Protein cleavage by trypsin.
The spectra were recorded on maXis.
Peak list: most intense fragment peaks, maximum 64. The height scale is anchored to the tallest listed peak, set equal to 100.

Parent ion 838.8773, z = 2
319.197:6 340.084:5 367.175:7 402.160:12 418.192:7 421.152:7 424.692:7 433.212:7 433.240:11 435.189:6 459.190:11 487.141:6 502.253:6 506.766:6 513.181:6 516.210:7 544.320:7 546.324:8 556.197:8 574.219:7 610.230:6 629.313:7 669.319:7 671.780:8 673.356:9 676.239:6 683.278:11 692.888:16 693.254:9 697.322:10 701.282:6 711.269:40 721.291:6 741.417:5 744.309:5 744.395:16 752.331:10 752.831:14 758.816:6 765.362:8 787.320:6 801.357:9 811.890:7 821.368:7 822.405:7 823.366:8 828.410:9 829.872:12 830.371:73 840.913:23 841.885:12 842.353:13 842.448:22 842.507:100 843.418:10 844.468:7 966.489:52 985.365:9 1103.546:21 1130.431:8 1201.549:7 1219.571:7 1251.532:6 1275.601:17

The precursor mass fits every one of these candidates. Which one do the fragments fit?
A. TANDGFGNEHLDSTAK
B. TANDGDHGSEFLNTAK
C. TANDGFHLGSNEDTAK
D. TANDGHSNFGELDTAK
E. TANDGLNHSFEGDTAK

Answer B: TANDGDHGSEFLNTAK. A count of matched b and y ions gives 5 for A, 9 for B, 6 for C, 7 for D and 6 for E.

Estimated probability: 99%
Peaks accounted for: y3+ at 319.197, y4+ at 433.240, y5+ at 546.324, y9+ at 966.489, y10+ at 1103.546, y12+ at 1275.601, y14++ at 752.831, b4+ at 402.160, b7+ at 711.269, y11-NH3+ at 1201.549, b6-H2O+ at 556.197, b7-H2O+ at 693.254, a7+ at 683.278, parent-H2O++ at 829.872, parent-NH3++ at 830.371